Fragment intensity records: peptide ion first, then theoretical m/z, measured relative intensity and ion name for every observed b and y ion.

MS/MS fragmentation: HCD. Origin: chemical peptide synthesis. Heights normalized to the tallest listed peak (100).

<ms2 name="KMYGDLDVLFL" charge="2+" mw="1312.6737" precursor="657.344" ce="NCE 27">
<MZ>132.102 279.170 412.186 461.721 518.263 591.797 595.254 708.339 823.365 922.434 1035.518 1182.586</MZ>
<i>9 52 2 4 5 3 2 3 15 50 100 12</i>
<ion>"y(1)" "y(2)" "b(7) 2+" "b(8) 2+" "b(9) 2+" "b(10) 2+" "b(5)" "b(6)" "b(7)" "b(8)" "b(9)" "b(10)"</ion>
</ms2>

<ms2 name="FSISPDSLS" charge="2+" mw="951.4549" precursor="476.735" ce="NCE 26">
<MZ>106.050 235.108 435.224 518.246 605.278 718.362 805.394</MZ>
<i>8 100 19 68 60 32 18</i>
<ion>"y(1)" "b(2)" "b(4)" "y(5)" "y(6)" "y(7)" "y(8)"</ion>
</ms2>

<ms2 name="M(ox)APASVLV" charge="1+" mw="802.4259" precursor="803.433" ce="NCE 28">
<MZ>219.080 231.170 316.133 330.239 387.170 417.271 474.202 573.270 585.361 656.398 686.354</MZ>
<i>24 4 22 1 62 2 22 54 100 3 42</i>
<ion>"b(2)" "y(2)" "b(3)" "y(3)" "b(4)" "y(4)" "b(5)" "b(6)" "y(6)" "y(7)" "b(7)"</ion>
</ms2>

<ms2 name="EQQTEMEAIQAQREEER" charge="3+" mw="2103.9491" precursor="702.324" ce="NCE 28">
<MZ>175.119 258.108 304.162 359.678 386.167 423.707 459.225 487.215 523.255 579.797 615.315 679.837 745.357 809.878 860.402 924.431</MZ>
<i>2 12 7 1 3 2 5 1 10 11 31 45 86 65 100 71</i>
<ion>"y(1)" "b(2)" "y(2)" "y(5) 2+" "b(3)" "y(6) 2+" "y(7) 2+" "b(4)" "y(8) 2+" "y(9) 2+" "y(10) 2+" "y(11) 2+" "y(12) 2+" "y(13) 2+" "y(14) 2+" "y(15) 2+"</ion>
</ms2>

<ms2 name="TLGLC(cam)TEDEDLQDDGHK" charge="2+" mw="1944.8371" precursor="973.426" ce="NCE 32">
<MZ>147.113 215.139 272.160 284.172 341.193 385.245 456.220 545.275 571.247 586.247 699.306 701.292 781.307 812.390 837.849 866.360 890.392 927.417 1056.459 1134.462 1171.486 1300.529 1401.576 1561.607 1731.713</MZ>
<i>5 43 100 9 33 15 29 4 28 2 19 4 15 34 4 11 3 20 18 3 36 25 37 27 9</i>
<ion>"y(1)" "b(2)" "b(3)" "y(2)" "y(3)" "b(4)" "y(4)" "b(5)" "y(5)" "y(10) 2+" "y(6)" "y(12) 2+" "y(13) 2+" "y(7)" "y(14) 2+" "y(15) 2+" "b(8)" "y(8)" "y(9)" "b(10)" "y(10)" "y(11)" "y(12)" "y(13)" "y(15)"</ion>
</ms2>

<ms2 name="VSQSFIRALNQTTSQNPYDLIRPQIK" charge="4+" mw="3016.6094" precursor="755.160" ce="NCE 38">
<MZ>147.113 187.108 260.197 315.166 402.198 434.292 485.308 491.806 558.305 558.812 573.338 621.864 641.409 662.351 678.885 754.493 786.431 818.452 836.954 867.577 887.478 889.489 944.510 951.508 982.604 1002.573 1116.616 1145.668 1242.720 1356.763 1484.822 1571.854</MZ>
<i>25 32 12 5 4 8 38 3 7 3 5 64 38 4 16 28 9 6 7 46 8 7 4 3 51 7 10 29 100 27 5 5</i>
<ion>"y(1)" "b(2)" "y(2)" "b(3)" "b(4)" "y(7) 2+" "y(4)" "y(8) 2+" "y(14) 3+" "b(10) 2+" "y(9) 2+" "y(10) 2+" "y(5)" "b(6)" "y(11) 2+" "y(6)" "y(13) 2+" "b(7)" "y(14) 2+" "y(7)" "y(15) 2+" "b(8)" "y(24) 3+" "y(16) 2+" "y(8)" "b(9)" "b(10)" "y(9)" "y(10)" "y(11)" "y(12)" "y(13)"</ion>
</ms2>

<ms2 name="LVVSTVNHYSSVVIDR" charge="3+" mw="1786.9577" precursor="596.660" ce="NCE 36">
<MZ>175.119 213.160 290.146 312.228 403.230 502.298 538.280 595.302 599.376 601.367 644.836 688.399 695.360 738.876 775.431 788.410 837.944 938.494 1075.553 1189.596 1288.664</MZ>
<i>48 63 9 2 13 18 25 18 3 7 7 20 10 21 83 27 2 100 39 37 5</i>
<ion>"y(1)" "b(2)" "y(2)" "b(3)" "y(3)" "y(4)" "y(9) 2+" "y(10) 2+" "b(6)" "y(5)" "y(11) 2+" "y(6)" "y(12) 2+" "y(13) 2+" "y(7)" "y(14) 2+" "y(15) 2+" "y(8)" "y(9)" "y(10)" "y(11)"</ion>
</ms2>

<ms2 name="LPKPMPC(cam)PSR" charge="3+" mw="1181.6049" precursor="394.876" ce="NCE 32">
<MZ>175.119 180.106 211.144 262.151 308.647 332.696 339.239 359.204 374.167 422.694 436.292 486.741 519.234 535.268 567.332 616.287 747.328 844.380 972.475</MZ>
<i>42 5 3 10 23 1 2 92 3 5 3 7 19 1 13 72 7 100 2</i>
<ion>"y(1)" "y(3) 2+" "b(2)" "y(2)" "y(5) 2+" "b(6) 2+" "b(3)" "y(3)" "y(6) 2+" "y(7) 2+" "b(4)" "y(8) 2+" "y(4)" "y(9) 2+" "b(5)" "y(5)" "y(6)" "y(7)" "y(8)"</ion>
</ms2>

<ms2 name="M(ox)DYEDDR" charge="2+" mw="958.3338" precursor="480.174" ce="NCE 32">
<MZ>175.119 263.070 290.146 405.173 426.133 534.215 697.279 812.306</MZ>
<i>74 29 100 47 9 57 74 41</i>
<ion>"y(1)" "b(2)" "y(2)" "y(3)" "b(3)" "y(4)" "y(5)" "y(6)"</ion>
</ms2>

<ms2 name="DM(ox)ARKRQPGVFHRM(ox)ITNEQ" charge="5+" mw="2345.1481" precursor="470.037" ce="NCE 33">
<MZ>147.076 263.070 352.850 385.873 387.706 434.896 451.735 480.582 528.772 532.616 578.306 581.628 619.323 619.656 651.840 653.005 691.019</MZ>
<i>92 2 7 7 10 6 10 7 15 24 34 22 21 23 17 38 100</i>
<ion>"y(1)" "b(2)" "b(9) 3+" "b(10) 3+" "b(6) 2+" "b(11) 3+" "b(7) 2+" "b(12) 3+" "b(9) 2+" "b(13) 3+" "b(10) 2+" "b(14) 3+" "b(15) 3+" "y(15) 3+" "b(11) 2+" "b(16) 3+" "b(17) 3+"</ion>
</ms2>